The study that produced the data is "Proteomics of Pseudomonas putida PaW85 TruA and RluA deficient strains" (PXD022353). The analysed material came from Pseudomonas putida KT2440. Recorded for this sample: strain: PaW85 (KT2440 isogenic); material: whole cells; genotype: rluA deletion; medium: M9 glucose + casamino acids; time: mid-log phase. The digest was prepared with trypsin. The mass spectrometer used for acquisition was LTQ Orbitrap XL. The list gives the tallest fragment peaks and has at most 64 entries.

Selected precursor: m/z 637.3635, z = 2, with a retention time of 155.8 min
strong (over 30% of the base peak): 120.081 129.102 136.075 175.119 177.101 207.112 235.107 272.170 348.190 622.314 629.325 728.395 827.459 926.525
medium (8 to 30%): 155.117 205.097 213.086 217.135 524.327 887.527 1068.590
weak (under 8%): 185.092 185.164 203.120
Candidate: YAIVVVIDEPR
Probability correct: 90%
Mods: none
Molecular formula: C59H96N14O17
Precursor error: +3.7 ppm
Share of listed intensity explained: 58%
Protein's organism: Pseudomonas putida
Neutral mass: 1272.712 Da
Assigned peaks: 235.11 [b2]; 827.46 [y7]; 728.40 [y6]; 926.53 [y8]; 348.19 [b3]; 272.17 [y2]; 136.08 [immonium Y]; 629.33 [y5]; 207.11 [a2]; 175.12 [y1]